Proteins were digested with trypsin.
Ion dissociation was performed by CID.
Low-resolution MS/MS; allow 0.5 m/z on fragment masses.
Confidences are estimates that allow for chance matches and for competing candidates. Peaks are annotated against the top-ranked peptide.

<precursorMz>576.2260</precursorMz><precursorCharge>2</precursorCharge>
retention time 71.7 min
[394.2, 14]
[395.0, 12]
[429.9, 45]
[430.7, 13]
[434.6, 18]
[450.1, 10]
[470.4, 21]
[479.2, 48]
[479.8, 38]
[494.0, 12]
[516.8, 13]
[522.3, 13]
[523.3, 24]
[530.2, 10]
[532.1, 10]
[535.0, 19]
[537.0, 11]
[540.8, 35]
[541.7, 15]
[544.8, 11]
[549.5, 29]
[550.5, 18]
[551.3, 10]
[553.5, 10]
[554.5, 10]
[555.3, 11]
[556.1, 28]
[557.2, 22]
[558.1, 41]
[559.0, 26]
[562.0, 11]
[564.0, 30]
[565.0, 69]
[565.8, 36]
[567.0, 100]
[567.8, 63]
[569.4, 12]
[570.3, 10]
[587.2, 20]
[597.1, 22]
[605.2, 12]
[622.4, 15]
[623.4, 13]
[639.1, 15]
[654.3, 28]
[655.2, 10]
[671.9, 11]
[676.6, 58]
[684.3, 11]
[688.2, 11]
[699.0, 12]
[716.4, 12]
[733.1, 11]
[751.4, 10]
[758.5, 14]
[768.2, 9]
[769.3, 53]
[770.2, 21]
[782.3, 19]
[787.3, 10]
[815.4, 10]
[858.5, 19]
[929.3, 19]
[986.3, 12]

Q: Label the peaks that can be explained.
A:
* 530.2 = y4
* 587.2 = y5
* 688.2 = y6
* 565.0 = b5
* 622.4 = b6
* 782.3 = b7
* 929.3 = b8
* 986.3 = b9
* 567.0 = prec-18^2+

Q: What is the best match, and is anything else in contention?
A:
1) NFSDTGC(+57.02)FGF 99%

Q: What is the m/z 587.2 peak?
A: The peak at m/z 587.2 is y5: the last 5 residues (GCFGF), charge 1+.